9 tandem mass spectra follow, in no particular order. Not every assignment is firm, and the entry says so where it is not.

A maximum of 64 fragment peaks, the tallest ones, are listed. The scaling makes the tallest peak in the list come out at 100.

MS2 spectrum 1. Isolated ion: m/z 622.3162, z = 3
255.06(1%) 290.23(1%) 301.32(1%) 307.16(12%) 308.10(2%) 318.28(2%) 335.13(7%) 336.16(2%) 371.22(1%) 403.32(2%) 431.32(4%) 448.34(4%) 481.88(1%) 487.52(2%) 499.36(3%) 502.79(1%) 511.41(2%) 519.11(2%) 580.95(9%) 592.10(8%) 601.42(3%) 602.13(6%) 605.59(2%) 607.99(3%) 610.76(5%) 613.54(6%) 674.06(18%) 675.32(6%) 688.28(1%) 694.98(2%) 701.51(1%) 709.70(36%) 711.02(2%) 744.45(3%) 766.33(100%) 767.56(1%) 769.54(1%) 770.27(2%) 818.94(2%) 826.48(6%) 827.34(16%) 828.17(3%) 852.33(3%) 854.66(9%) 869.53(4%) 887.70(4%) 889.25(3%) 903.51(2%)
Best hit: (cam)-NYLAWYQQKPGQSPK (tentative, 60%)
Interpreted peaks:
mz,ion
307.16,a2 or y6(2+)
318.28,b2-NH3
335.13,b2
431.32,b3-NH3
448.34,b3
580.95,y10(2+)
613.54,y6
674.06,y11(2+)
675.32,b10(2+)
709.70,y12(2+)
766.33,y13(2+)
869.53,y8

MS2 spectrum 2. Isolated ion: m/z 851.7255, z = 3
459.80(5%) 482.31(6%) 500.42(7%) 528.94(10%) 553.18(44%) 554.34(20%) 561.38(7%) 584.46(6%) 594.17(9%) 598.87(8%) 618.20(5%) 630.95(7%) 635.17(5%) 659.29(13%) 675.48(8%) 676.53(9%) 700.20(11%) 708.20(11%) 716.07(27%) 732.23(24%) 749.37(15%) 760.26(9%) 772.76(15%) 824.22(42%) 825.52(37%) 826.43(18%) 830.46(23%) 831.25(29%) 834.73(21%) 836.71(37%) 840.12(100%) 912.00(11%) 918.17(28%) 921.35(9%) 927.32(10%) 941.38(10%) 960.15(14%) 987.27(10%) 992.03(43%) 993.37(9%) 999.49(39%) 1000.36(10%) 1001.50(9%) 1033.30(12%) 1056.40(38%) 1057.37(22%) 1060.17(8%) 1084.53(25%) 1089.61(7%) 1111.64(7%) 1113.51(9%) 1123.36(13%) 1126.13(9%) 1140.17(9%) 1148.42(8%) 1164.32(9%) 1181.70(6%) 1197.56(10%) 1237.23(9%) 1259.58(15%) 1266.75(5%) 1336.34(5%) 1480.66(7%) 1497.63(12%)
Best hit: EQQNAFYEILNM(ox)PNLNEE(cam)QR (tentative, 45%); EQQNAFYEILNM(ox)PNLNE(cam)EQR (doubtful, 30%)
The peaks do not settle the modification site.
Interpreted peaks (top candidate):
mz,ion
482.31,b4-H2O
528.94,y8(2+)
553.18,b5-H2O
554.34,b5-H2O 13C
618.20,y4
659.29,y10(2+)
700.20,b6-H2O
716.07,y11(2+)
732.23,y5
749.37,b12(2+)
772.76,y12(2+)
836.71,y13(2+)
918.17,y14(2+)
941.38,y7-H2O
992.03,y15(2+)
993.37,b8-NH3
1033.30,b17(2+)
1056.40,y8
1057.37,y8 13C
1084.53,y17(2+)
1123.36,b9
1126.13,b18(2+)
1148.42,y18(2+)
1480.66,b12-NH3
1497.63,b12

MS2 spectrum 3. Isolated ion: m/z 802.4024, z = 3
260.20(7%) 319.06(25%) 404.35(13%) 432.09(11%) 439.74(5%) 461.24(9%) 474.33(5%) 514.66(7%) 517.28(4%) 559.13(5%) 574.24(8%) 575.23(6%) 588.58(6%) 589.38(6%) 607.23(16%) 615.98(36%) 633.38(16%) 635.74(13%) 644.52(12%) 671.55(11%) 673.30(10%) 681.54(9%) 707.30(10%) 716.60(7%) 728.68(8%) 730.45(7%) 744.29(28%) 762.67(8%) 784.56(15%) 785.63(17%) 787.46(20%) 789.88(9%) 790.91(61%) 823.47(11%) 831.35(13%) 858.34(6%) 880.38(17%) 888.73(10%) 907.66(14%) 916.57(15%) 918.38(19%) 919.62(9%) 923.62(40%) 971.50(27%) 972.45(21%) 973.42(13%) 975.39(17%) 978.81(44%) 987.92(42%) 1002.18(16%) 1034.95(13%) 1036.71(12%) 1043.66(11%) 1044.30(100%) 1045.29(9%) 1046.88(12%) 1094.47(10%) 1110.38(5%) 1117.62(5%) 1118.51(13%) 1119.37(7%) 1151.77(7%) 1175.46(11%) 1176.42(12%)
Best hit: NGFIQSLKDDPSQSTNVLGE(cam)AK (doubtful, 35%); NGFIQSLKD(cam)DPSQSTNVLGEAK (doubtful, 25%); NGFIQSLKDD(cam)PSQSTNVLGEAK (doubtful, 5%); NGFIQSLK(cam)DDPSQSTNVLGEAK (doubtful, 5%)
The peaks do not settle the modification site.
Interpreted peaks (top candidate):
mz,ion
319.06,b3
404.35,y3
432.09,b4
461.24,y4
574.24,y5
615.98,y17(3+)
644.52,y12(2+)
673.30,y6
787.46,y7
823.47,y15(2+)
880.38,y16(2+)
916.57,b17(2+)
923.62,y17(2+)
975.39,y9
987.92,y18(2+)
1044.30,y19(2+)
1094.47,b20(2+)
1117.62,y20(2+)
1118.51,b10
1119.37,b10 13C

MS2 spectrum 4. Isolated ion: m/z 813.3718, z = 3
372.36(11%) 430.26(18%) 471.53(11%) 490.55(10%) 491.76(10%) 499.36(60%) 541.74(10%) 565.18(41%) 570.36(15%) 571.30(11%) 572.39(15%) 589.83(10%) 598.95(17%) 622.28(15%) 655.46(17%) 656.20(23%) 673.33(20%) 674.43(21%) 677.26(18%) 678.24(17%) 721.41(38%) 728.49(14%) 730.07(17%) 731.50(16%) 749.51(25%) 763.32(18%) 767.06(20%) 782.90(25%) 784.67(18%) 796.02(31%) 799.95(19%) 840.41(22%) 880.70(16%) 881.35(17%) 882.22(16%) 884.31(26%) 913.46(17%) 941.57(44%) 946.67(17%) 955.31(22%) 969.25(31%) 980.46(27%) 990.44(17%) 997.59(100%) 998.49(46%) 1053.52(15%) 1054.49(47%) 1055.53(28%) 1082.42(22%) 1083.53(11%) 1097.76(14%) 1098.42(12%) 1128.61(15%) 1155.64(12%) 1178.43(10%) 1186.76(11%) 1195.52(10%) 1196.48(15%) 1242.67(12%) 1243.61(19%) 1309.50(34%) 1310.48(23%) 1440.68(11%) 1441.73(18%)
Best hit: DQQSAFYEILNMP(ox)N(-nh3)LNEEQR (tentative, 40%); DQQSAFYEILNM(ox)PN(-nh3)LNEEQR (doubtful, 20%); DQQSAFYEILNM(ox)PNLNEEQ(-nh3)R (doubtful, 5%); DQQSAFYEILNM(ox)PNLN(-nh3)EEQR (doubtful, 5%)
The peaks do not settle the modification site.
Interpreted peaks (top candidate):
mz,ion
565.18,y9(2+)
622.28,y10(2+)
655.46,b11(2+)
677.26,b6
799.95,y13(2+)
840.41,b7
881.35,y14(2+)
955.31,y15(2+)
969.25,b8
980.46,y8-H2O
990.44,y16(2+)
1054.49,a9
1082.42,b9
1083.53,b9 13C
1098.42,y18(2+)
1195.52,b10
1243.61,y10
1309.50,b11
1310.48,b11 13C
1440.68,b12

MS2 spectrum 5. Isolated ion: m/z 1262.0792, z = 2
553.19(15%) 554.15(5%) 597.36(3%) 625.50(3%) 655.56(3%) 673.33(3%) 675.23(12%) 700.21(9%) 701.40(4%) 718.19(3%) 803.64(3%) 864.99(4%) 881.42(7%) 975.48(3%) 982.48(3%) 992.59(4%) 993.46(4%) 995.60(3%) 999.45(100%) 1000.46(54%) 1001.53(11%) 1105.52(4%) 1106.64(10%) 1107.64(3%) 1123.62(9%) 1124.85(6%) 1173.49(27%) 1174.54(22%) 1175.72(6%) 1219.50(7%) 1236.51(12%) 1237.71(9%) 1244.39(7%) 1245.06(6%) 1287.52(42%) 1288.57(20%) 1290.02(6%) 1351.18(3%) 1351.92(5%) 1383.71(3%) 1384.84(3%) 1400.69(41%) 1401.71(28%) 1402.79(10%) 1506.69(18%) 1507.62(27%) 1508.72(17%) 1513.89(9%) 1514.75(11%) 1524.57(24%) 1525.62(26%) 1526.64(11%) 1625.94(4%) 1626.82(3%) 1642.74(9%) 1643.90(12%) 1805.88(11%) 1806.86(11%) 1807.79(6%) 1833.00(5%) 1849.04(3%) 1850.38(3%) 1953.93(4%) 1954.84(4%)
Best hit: unknown

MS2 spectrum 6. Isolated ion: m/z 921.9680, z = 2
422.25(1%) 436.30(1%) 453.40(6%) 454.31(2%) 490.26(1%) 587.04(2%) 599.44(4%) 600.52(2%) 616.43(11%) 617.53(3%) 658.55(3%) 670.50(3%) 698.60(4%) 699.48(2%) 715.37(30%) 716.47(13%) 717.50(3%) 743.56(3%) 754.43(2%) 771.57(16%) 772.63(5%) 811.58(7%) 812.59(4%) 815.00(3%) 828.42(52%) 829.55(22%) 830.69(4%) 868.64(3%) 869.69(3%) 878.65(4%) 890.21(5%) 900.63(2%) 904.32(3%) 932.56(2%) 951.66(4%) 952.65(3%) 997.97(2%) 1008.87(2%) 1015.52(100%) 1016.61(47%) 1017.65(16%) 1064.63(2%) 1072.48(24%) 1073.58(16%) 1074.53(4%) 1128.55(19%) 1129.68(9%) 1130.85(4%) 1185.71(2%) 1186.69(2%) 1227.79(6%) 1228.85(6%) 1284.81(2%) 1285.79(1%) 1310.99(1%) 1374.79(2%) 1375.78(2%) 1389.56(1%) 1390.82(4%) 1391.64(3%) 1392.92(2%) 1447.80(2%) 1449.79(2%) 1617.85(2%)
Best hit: no confident match

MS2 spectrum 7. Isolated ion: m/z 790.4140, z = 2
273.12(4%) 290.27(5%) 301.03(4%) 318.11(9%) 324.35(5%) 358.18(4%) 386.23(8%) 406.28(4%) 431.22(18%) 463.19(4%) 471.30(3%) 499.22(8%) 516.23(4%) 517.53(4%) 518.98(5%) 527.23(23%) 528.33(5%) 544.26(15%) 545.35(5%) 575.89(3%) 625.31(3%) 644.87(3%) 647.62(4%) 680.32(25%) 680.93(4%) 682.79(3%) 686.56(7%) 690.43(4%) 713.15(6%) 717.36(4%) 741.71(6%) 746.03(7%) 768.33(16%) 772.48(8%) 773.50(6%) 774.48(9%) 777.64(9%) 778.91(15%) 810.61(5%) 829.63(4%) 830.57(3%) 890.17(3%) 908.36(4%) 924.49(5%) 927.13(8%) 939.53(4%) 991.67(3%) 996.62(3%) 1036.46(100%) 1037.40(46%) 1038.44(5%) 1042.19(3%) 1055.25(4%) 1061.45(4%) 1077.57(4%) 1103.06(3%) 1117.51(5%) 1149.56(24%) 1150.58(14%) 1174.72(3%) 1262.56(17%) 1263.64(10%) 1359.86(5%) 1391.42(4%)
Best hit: (cam)-YPILPEYLQC(cam)VK (fairly confident, 85%)
Interpreted peaks:
mz,ion
318.11,b2
406.28,y3
431.22,b3
527.23,b4-NH3
528.33,b4-NH3 13C
544.26,b4
545.35,b4 13C
680.32,y11(2+)
939.53,y7
1036.46,y8
1037.40,y8 13C
1149.56,y9
1150.58,y9 13C
1174.72,b9
1262.56,y10
1263.64,y10 13C

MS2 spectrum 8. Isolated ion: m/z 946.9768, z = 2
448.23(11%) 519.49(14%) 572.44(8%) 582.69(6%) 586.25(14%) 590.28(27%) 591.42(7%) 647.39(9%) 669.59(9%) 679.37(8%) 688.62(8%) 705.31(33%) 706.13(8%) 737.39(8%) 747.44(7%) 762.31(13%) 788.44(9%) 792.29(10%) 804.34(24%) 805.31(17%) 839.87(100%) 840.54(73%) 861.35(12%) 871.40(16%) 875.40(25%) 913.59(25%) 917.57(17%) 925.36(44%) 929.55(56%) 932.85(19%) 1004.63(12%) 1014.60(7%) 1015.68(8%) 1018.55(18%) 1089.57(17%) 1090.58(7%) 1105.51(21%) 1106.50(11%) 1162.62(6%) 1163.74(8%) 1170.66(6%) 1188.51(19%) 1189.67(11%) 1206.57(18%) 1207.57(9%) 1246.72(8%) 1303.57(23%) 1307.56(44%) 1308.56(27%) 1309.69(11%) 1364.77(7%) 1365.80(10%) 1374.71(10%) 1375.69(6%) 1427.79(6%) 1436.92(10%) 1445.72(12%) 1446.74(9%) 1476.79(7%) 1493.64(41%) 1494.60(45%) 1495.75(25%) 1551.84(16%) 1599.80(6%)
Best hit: TLK(cam)GETTTEAVDAATAEK (tentative, 60%); (cam)-TLKGETTTEAVDAATAEK (doubtful, 10%)
The peaks do not settle the modification site.
Interpreted peaks (top candidate):
mz,ion
448.23,y4
586.25,b5
590.28,y6
591.42,y6 13C
705.31,y7
706.13,y7 13C
747.44,y15(2+)
788.44,b7
804.34,y8
839.87,y16(2+)
861.35,a8
871.40,b8-H2O
875.40,y9
1018.55,b9
1089.57,b10
1090.58,b10 13C
1105.51,y11
1106.50,y11 13C
1170.66,b11-H2O
1188.51,b11 or y12-H2O
1206.57,y12
1207.57,y12 13C
1303.57,b12
1307.56,y13
1308.56,y13 13C
1374.71,b13
1375.69,b13 13C
1427.79,b14-H2O
1445.72,b14
1446.74,b14 13C
1493.64,y15
1494.60,y15 13C
1599.80,b16-H2O

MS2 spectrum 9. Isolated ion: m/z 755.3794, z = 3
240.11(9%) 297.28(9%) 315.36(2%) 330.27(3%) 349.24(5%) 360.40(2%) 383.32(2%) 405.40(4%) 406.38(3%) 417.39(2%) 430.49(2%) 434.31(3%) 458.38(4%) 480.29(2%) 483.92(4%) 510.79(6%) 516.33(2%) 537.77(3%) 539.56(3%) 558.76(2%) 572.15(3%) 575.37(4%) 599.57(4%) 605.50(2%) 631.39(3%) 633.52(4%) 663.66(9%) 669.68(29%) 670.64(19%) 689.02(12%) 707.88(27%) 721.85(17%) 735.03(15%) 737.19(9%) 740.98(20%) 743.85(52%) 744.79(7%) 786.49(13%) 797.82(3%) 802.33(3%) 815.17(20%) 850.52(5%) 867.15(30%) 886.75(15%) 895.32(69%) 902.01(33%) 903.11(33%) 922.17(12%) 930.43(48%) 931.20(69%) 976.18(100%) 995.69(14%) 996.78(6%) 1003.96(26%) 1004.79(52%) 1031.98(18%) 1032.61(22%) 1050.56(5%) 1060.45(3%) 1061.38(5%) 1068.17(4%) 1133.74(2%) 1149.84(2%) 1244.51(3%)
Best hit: GSLFAC(cam)SVVH(cam)EGLHNHLTTK (leaning, 70%)
Interpreted peaks:
mz,ion
240.11,b3-H2O
349.24,y3
405.40,b4
458.38,b5-H2O
510.79,y9(2+)
575.37,y10(2+)
669.68,y17(3+)
707.88,b13(2+)
721.85,y12(2+)
815.17,y14(2+)
850.52,y7
895.32,y15(2+)
902.01,b16(2+)
930.43,y16(2+)
1003.96,y17(2+)
1050.56,b19-H2O(2+)
1060.45,y18(2+)
1244.51,b11

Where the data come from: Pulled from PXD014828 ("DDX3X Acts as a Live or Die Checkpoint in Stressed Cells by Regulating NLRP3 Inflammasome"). The specimen is from Mus musculus. Digestion of the proteins employed trypsin. The data come from Q Exactive. Fragment masses are of low resolution, good to about 0.5 m/z.